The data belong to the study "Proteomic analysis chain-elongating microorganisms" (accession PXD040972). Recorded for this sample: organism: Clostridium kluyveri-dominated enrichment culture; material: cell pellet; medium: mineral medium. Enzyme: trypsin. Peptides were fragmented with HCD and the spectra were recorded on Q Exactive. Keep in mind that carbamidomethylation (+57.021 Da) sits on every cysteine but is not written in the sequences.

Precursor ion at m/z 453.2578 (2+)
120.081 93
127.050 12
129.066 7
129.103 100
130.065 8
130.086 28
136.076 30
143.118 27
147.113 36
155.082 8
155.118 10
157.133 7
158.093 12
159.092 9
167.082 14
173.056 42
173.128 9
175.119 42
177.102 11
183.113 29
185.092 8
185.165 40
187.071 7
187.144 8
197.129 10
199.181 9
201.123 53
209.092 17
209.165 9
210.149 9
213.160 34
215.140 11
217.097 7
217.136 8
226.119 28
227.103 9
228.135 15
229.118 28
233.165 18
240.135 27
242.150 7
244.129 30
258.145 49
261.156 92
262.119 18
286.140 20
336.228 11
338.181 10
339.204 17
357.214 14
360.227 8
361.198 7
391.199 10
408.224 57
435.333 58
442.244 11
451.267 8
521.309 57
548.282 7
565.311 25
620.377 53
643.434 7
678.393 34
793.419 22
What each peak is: 147.113 (y1 +K), 261.156 (y2 +N), 408.224 (y3 +F), 521.309 (y4 +L), 620.377 (y5 +V), 173.056 (b2 +GD), 286.140 (b3 +L), 129.103 (y1-H2O), 130.086 (y1-NH3), 244.129 (y2-NH3), 391.199 (y3-NH3), 258.145 (a3), 360.227 (internal-VLF), 120.081 (immonium F)
Best hit: GDLVLFNK - 0.99
Molecular formula: C42H68N10O12
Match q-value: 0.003